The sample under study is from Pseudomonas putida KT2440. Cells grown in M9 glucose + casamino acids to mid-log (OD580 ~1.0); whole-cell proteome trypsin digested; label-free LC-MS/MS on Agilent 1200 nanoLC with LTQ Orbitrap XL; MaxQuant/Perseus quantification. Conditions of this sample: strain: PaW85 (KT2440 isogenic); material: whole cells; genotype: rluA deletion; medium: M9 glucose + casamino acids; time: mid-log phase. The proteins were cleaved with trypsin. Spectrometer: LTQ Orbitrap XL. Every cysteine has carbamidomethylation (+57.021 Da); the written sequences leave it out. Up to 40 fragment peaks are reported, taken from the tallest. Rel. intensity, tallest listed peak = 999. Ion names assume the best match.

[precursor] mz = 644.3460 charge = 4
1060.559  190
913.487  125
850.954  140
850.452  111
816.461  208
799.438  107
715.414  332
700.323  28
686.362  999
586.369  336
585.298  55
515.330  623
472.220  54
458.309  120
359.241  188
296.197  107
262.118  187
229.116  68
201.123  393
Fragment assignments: 359.24: y3 +LAR, 458.31: y4 +V, 515.33: y5 +G, 586.37: y6 +A, 715.41: y7 +E, 816.46: y8 +T, 850.45: y16(2+), 201.12: b2 +IS, 799.44: y8-NH3, 296.20: b3-H2O, 913.49: b10-H2O, 850.95: y16(2+) iso1
Proposed sequence: ISLMTGASLGNDLDKQLTEAGVLAR with an M+1 precursor
Match confidence: more likely than not
Could also be: ISLMTGASLGNDLDKELTEAGVLAR (less likely)
The fragments do not clearly separate these candidates.